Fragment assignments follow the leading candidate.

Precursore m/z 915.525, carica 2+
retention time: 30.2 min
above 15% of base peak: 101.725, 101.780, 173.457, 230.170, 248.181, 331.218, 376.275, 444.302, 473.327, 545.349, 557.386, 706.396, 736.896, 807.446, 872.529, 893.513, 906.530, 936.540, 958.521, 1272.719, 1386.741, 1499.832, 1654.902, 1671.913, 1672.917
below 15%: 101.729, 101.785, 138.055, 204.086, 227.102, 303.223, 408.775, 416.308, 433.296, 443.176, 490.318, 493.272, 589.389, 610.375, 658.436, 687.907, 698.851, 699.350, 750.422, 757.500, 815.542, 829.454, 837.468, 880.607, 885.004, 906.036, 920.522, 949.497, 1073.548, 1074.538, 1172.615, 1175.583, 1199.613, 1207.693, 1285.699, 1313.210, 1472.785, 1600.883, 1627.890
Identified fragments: 376.275 [y1] | 936.540 [y7] | 1073.548 [y8] | 1172.615 [y9] | 1285.699 [y10] | 1386.741 [y11] | 1499.832 [y12] | 750.422 [y12^2] | 331.218 [b1] | 444.302 [b2] | 545.349 [b3] | 658.436 [b4] | 757.500 [b5] | 303.223 [a1] | 416.308 [a2] | 230.170 [whole tag]
Assignment: [TMT6plex]-TLTIVDTGIGMTK[TMT6plex], carrying a sodium ion in place of a proton (+21.982 Da) at an undetermined site
Estimated probability: 45%
Other contenders: [TMT6plex]-TLTLVDTGIGMTK[TMT6plex] with a sodium ion in place of a proton (+21.982 Da) (unlocalised) (confidence 45%)
The sequence fits with Ile and with Leu.
Neutral mass: 1829.035 Da

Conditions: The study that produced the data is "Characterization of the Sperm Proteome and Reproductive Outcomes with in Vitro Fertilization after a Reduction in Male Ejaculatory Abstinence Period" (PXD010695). The material is from Homo sapiens. Recorded for this sample: material: sperm from semen; clinical group: normal. Digestion of the proteins employed trypsin. Fragment spectra were generated by HCD and measured on Orbitrap Fusion.